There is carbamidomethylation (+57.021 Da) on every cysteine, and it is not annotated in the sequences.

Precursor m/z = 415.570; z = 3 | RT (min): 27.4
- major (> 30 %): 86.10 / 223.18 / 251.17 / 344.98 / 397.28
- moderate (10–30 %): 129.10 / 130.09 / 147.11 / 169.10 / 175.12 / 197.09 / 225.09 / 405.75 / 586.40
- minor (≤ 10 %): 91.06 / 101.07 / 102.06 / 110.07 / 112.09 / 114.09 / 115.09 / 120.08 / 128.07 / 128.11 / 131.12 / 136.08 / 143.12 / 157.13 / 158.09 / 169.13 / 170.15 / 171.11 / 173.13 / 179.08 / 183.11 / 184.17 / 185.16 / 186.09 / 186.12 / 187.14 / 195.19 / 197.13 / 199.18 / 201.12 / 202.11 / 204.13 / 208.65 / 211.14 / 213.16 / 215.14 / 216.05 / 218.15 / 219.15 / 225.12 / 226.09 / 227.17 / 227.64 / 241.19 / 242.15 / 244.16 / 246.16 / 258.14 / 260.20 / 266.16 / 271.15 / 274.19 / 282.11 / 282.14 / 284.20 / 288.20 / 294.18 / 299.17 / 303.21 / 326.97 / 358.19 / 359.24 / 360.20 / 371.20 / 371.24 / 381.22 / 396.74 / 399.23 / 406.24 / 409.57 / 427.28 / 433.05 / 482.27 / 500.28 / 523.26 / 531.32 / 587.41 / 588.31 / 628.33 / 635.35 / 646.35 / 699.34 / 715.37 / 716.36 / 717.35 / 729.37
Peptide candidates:
  [Acetyl]-SRLTVDDIRK (0.30)
Assigned peaks: 86.10 (imm(L/I)) | 102.06 (a1) | 112.09 (imm(R-NH3)) | 129.10 (y1-H2O) | 130.09 (y1-NH3) | 147.11 (y1) | 208.65 (y3^2) | 266.16 (y4^2) | 303.21 (y2) | 371.24 (a3) | 381.22 (b3-H2O) | 399.23 (b3) | 409.57 (prec-H2O^3) | 482.27 (b4-H2O) | 500.28 (b4) | 531.32 (y4) | 628.33 (y5-H2O) | 646.35 (y5)

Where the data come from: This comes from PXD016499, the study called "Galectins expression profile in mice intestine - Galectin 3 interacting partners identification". Organism(s): Mus musculus. Conditions of this sample: strain: C57BL/6; material: jejunum enterocytes. Protease: trypsin. Ion dissociation was performed by HCD.